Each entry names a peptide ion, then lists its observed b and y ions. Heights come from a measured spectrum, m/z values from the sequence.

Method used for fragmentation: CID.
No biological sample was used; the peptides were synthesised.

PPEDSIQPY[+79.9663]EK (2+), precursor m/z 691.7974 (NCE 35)
276.155 10 y2
324.155 50 b3
429.194 10 y6++
439.182 220 b4
519.185 40 y3
526.214 40 b5
594.745 10 y9++
616.238 999 y4
639.298 110 b6
643.271 260 y10++
767.357 519 b7
857.380 30 y6
864.410 10 b8
944.412 180 y7
1059.439 40 y8
1107.439 40 b9
1188.482 10 y9
1236.482 60 b10
1285.535 50 y10

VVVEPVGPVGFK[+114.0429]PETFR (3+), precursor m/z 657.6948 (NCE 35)
199.144 80 b2
298.213 60 b3
325.169 20 y5++
427.255 120 b4
446.238 20 y6++
548.283 40 y8++
623.376 20 b6
646.343 40 y10++
649.330 120 y5
674.854 80 y11++
724.388 30 y12++
772.915 749 y13++
837.436 270 y14++
876.519 20 b9
886.970 999 y15++
891.468 20 y6
936.504 60 y16++

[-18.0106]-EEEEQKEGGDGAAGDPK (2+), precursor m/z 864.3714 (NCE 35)
244.166 60 y2
370.124 30 b3
487.251 30 y5
499.167 40 b4
615.310 170 y7
627.226 30 b5
679.813 30 y14++
730.337 50 y8
744.334 60 y15++
787.358 20 y9
844.380 90 y10
884.363 50 b7
941.385 10 b8
973.422 100 y11
1101.517 70 y12
1113.433 160 b10
1484.577 999 b15
1487.661 10 y15

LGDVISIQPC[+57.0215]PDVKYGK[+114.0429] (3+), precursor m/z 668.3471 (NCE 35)
261.156 10 y1
286.140 80 b3
318.177 10 y2
354.706 10 y5++
385.208 130 b4
460.745 160 y7++
481.241 30 y3
498.292 230 b5
540.761 20 y8++
585.324 50 b6
589.287 879 y9++
609.336 70 y4
653.316 360 y10++
698.408 100 b7
708.404 40 y5
709.858 90 y11++
753.375 999 y12++
809.917 350 y13++
823.431 20 y6
826.467 140 b8
859.451 50 y14++
871.943 20 b16++
916.964 50 y15++
920.484 250 y7
945.475 110 y16++
1083.550 30 b10
1177.567 90 y9

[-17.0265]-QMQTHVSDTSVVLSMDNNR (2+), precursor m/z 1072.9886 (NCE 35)
371.138 30 b3
403.205 140 y3
472.186 40 b4
518.232 80 y4
524.266 10 y9++
549.730 10 b10++
599.264 10 b11++
609.245 460 b5
618.306 10 y11++
648.798 20 b12++
649.272 120 y5
675.820 20 y12++
705.340 10 b13++
708.313 440 b6
719.336 50 y13++
736.304 509 y6
748.856 20 b14++
795.345 120 b7
814.376 30 b15++
837.399 160 y15++
849.388 559 y7
871.890 30 b16++
887.923 100 y16++
910.372 330 b8
928.911 20 b17++
948.457 559 y8
951.952 50 y17++
985.933 20 b18++
1011.420 120 b9
1017.473 30 y18++
1047.525 160 y9
1098.452 60 b10
1134.557 200 y10
1197.521 110 b11
1235.605 420 y11
1296.589 400 b12
1350.632 200 y12
1409.673 310 b13
1437.664 999 y13
1496.705 40 b14
1536.732 320 y14
1627.745 20 b15
1673.791 40 y15
1742.772 110 b16
1774.839 20 y16
1970.858 20 b18

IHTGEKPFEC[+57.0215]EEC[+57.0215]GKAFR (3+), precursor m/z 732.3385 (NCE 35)
251.150 100 b2
261.163 20 y4++
322.187 10 y2
352.198 20 b3
393.224 30 y3
434.211 20 y7++
520.264 20 b9++
521.319 20 y4
538.262 20 b5
578.341 70 y5
600.279 20 b10++
643.269 30 y10++
664.801 20 b11++
666.357 20 b6
716.803 30 y11++
738.372 40 y6
765.329 90 y12++
809.337 10 b13++
829.377 120 y13++
837.848 60 b14++
867.414 30 y7
893.898 30 y14++
901.895 20 b15++
922.409 360 y15++
937.414 20 b16++
972.933 999 y16++
996.457 10 y8
1010.948 20 b17++
1039.521 20 b9
1041.462 30 y17++
1156.487 20 y9
1529.651 20 y12

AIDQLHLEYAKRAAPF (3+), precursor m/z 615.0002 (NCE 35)
185.128 10 b2
263.139 40 y2
300.155 10 b3
428.214 20 b4
462.259 60 y8++
526.780 30 y9++
541.298 40 b5
542.277 20 b9++
561.314 40 y5
577.796 30 b10++
583.322 60 y10++
651.851 110 y11++
678.357 20 b6
689.409 30 y6
708.393 110 y12++
755.412 20 b13++
760.446 20 y7
772.423 130 y13++
790.931 80 b14++
791.441 110 b7
829.936 999 y14++
839.457 110 b15++
886.478 20 y15++
920.484 10 b8

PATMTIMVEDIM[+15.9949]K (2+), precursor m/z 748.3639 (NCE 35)
270.145 84 b3
294.148 113 y2
401.185 84 b4
407.232 169 y3
441.209 28 y7++
497.751 14 y8++
502.233 225 b5
522.259 324 y4
548.275 127 y9++
613.795 169 y10++
615.317 366 b6
651.302 563 y5
664.319 113 y11++
699.838 84 y12++
845.426 169 b8
881.411 999 y7
974.469 267 b9
994.495 535 y8
1089.495 197 b10
1095.542 422 y9
1202.580 84 b11
1226.583 155 y10
1327.631 239 y11
1349.615 113 b12
1398.668 14 y12

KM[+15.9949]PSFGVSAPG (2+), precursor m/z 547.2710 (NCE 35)
173.092 280 y2
244.129 20 y3
276.138 20 b2
331.161 20 y4
382.194 10 b7++
425.710 20 b8++
430.230 20 y5
460.222 10 b4
461.229 70 b9++
487.251 20 y6
509.755 200 b10++
607.291 20 b5
763.381 90 b7
818.404 40 y9
850.413 50 b8
921.450 999 b9

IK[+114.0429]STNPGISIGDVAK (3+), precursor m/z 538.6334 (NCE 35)
245.137 10 y5++
301.679 20 y6++
317.218 20 y3
345.195 20 y7++
356.229 40 b2
378.206 40 b6++
401.737 160 y8++
406.717 360 b7++
430.248 20 y9++
432.245 90 y4
443.261 20 b3
463.259 869 b8++
478.774 320 y10++
489.267 999 y5
506.775 410 b9++
563.317 300 b10++
591.828 120 b11++
602.351 260 y6
629.836 30 y13++
649.341 20 b12++
658.352 160 b5
689.383 899 y7
698.875 90 b13++
734.394 140 b14++
750.904 40 y14++
755.405 20 b6
802.467 170 y8
812.426 240 b7
859.488 20 y9
925.510 20 b8
956.541 10 y10

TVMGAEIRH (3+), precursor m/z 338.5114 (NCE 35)
201.123 120 b2
213.135 20 y3++
332.164 20 b3
407.205 999 y7++
456.740 30 y8++

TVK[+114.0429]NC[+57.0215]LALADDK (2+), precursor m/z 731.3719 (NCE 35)
262.140 90 y2
373.208 20 y7++
377.167 90 y3
443.261 120 b3
448.204 140 y4
453.223 10 y8++
510.245 10 y9++
543.292 20 b9++
557.304 30 b4
561.288 160 y5
600.806 80 b10++
631.314 999 y10++
632.325 130 y6
658.319 20 b11++
680.848 30 y11++
717.335 40 b5
745.409 40 y7
830.419 50 b6
901.456 80 b7
905.440 90 y8
1014.540 110 b8
1019.483 280 y9
1085.577 70 b9
1200.604 80 b10
1261.620 60 y10
1315.631 30 b11

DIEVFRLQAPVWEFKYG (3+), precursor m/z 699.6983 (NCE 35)
229.118 70 b2
239.103 60 y2
358.161 80 b3
367.198 20 y3
415.198 60 y6++
437.245 10 b7++
457.229 80 b4
501.274 50 b8++
513.258 420 y8++
514.266 150 y4
536.793 200 b9++
548.777 220 y9++
585.319 70 b10++
604.298 30 b5
612.806 20 y10++
634.854 150 b11++
643.309 150 y5
669.348 60 y11++
727.893 90 b12++
747.399 80 y12++
760.399 40 b6
792.414 110 b13++
820.933 410 y13++
829.388 150 y6
865.949 130 b14++
870.467 320 y14++
873.483 20 b7
928.456 40 y7
929.996 340 b15++
934.988 999 y15++
1001.541 120 b8
1011.528 60 b16++
1025.509 170 y8
1072.579 230 b9
1096.546 90 y9
1268.700 40 b11